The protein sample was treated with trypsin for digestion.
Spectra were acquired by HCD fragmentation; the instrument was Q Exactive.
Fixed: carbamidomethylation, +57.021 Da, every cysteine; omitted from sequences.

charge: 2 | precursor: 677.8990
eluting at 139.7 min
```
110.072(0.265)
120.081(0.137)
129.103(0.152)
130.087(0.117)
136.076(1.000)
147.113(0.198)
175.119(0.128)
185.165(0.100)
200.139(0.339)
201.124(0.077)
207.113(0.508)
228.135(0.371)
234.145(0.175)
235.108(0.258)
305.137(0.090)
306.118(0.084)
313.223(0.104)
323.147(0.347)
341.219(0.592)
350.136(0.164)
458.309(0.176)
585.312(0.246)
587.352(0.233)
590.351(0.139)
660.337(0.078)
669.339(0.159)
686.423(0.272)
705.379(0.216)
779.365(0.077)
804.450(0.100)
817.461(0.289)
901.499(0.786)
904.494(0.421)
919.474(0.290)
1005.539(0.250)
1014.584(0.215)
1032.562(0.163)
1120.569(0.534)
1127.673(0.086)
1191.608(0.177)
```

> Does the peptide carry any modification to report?
Yes, report deamidation on N7.

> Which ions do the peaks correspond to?
147.113 -> y1; 590.351 -> y5; 705.379 -> y6; 804.450 -> y7; 901.499 -> y8; 1014.584 -> y9; 1127.673 -> y10; 228.135 -> b2; 341.219 -> b3; 129.103 -> y1-H2O; 130.087 -> y1-NH3; 200.139 -> a2; 313.223 -> a3

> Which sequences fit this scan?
{"NLLLPVN[+0.9840]TIQTK": 0.98}

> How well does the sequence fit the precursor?
That is an error of -2.4 ppm, since the calculated m/z is 677.9007.

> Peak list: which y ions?
y1, y5, y6, y7, y8, y9 and y10.